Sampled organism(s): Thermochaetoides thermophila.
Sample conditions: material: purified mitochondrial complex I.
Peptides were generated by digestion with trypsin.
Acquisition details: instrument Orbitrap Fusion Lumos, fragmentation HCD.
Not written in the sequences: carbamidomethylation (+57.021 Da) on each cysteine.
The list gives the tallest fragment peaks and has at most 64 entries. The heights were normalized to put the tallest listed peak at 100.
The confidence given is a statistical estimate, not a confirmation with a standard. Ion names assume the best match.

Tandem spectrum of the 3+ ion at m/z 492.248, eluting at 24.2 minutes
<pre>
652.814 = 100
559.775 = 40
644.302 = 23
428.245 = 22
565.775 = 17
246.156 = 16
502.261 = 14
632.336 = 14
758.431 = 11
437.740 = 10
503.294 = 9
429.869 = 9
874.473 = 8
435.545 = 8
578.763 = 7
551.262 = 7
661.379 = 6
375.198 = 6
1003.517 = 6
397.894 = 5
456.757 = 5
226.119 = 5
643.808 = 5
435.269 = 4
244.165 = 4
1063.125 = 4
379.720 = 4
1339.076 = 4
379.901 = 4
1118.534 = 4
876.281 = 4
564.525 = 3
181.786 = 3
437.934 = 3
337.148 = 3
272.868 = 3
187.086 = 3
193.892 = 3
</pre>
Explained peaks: y(2) 246.156, y(3) 375.198, y(4) 503.294, y(5) 632.336, y(7) 874.473, y(7)++ 437.740, y(8) 1003.517, y(8)++ 502.261, y(9) 1118.534, y(9)++ 559.775, y(10)++ 652.814, y(10)+++ 435.545, y(9)-NH3++ 551.262, y(10)-H2O++ 643.808, y(10)-NH3++ 644.302
Candidate: GIWDENKEKEAR
Confidence: 0.99
Modifications: none | Theoretical neutral mass: 1473.7212 Da | Bond coverage: 8 of 11 | From protein: 2-oxoisovalerate dehydrogenase subunit alpha (CTHT_0043530, G0S8V2) | Residues: 384-395 | Protein's organism: Chaetomium thermophilum | Neutral mass: 1473.722 Da | Residues the ladder does not order: G1-I2, N6-K7, A11-R12